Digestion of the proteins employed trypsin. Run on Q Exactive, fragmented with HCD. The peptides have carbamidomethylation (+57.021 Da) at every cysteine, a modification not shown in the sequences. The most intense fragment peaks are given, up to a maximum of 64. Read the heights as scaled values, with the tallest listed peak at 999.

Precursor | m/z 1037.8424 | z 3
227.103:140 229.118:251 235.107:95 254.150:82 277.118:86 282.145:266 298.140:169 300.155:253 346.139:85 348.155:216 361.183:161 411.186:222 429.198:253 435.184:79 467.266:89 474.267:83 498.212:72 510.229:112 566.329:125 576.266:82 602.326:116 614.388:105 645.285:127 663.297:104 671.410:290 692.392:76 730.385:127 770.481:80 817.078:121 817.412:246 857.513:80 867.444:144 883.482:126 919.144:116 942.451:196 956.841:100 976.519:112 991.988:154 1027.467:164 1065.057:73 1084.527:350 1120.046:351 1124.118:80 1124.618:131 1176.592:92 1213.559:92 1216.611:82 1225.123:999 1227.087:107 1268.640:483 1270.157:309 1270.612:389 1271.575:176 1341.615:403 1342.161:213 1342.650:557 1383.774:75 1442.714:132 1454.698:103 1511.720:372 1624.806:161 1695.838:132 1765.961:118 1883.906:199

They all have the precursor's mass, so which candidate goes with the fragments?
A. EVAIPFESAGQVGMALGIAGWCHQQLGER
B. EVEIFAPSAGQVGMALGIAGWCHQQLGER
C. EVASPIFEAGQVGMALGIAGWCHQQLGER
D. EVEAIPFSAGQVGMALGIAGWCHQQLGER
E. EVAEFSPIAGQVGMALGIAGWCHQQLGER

EVAEFSPIAGQVGMALGIAGWCHQQLGER, option E.

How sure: 99%
Marked peaks: 229.118: b_2, 235.107: int(FS), 277.118: int(EF), 282.145: b_3-H2O, 300.155: b_3, 348.155: int(AEF), 361.183: y_3, 411.186: b_4-H2O, 429.198: b_4, 435.184: int(AEFS), 474.267: y_4, 566.329: int(PIAGQV), 576.266: b_5, 602.326: y_5, 645.285: b_6-H2O, 663.297: b_6, 730.385: y_6, 867.444: y_7, 942.451: y_17++, 991.988: y_18++, 1027.467: y_8, 1084.527: y_20++, 1120.046: y_21++, 1176.592: y_22++, 1213.559: y_9, 1216.611: y_23-NH3++, 1225.123: y_23++, 1268.640: y_24++, 1341.615: y_11, 1342.161: y_25++, 1454.698: y_12, 1511.720: y_13, 1624.806: y_14, 1695.838: y_15, 1883.906: y_17